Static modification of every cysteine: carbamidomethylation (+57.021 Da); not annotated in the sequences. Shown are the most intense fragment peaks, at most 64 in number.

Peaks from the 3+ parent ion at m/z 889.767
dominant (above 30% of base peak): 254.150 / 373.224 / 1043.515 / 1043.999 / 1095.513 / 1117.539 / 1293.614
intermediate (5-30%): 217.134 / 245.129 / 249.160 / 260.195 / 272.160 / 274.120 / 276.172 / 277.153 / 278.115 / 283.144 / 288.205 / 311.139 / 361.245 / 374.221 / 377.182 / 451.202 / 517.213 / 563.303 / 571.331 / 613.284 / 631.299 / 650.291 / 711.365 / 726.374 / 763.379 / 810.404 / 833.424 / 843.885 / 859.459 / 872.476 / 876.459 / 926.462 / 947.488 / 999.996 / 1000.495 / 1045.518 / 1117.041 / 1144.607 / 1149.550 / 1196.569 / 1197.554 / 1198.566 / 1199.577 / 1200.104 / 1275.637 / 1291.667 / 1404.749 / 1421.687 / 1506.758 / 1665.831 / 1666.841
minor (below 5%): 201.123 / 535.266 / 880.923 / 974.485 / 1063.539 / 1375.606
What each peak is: 288.205 is y(2), 810.404 is y(6), 1095.513 is y(9), 1196.569 is y(10), 1293.614 is y(11), 1421.687 is y(12), 711.365 is y(12) 2+, 1665.831 is y(14), 833.424 is y(14) 2+, 926.462 is y(16) 2+, 999.996 is y(17) 2+, 1043.515 is y(18) 2+, 1117.041 is y(19) 2+, 1198.566 is y(20) 2+, 272.160 is b(3), 254.150 is b(3)-H2O, 1117.539 is b(20)-NH3 2+, 373.224 is internal-PFK, 571.331 is internal-PFKPT, 1000.495 is y(17) 2+ isotope, 1666.841 is y(14) isotope
Suggested sequence: GTIYFSFGEPFKPTPGMTYEELR (prob. 0.99)
Formula: C125H179N27O36S | Cleavages seen: 12 of 22 | Neutral mass: 2666.279 Da

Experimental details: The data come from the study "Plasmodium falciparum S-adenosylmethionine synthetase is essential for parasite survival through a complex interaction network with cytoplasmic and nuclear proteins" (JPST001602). Sample details: organism: Plasmodium falciparum; strain: NF54; extract: streptavidin pull-down of biotinylated proteins; method: nanoLC-MS/MS Orbitrap Exploris 480 DDA positive mode. The proteins had been digested by trypsin. Peptides were fragmented with HCD.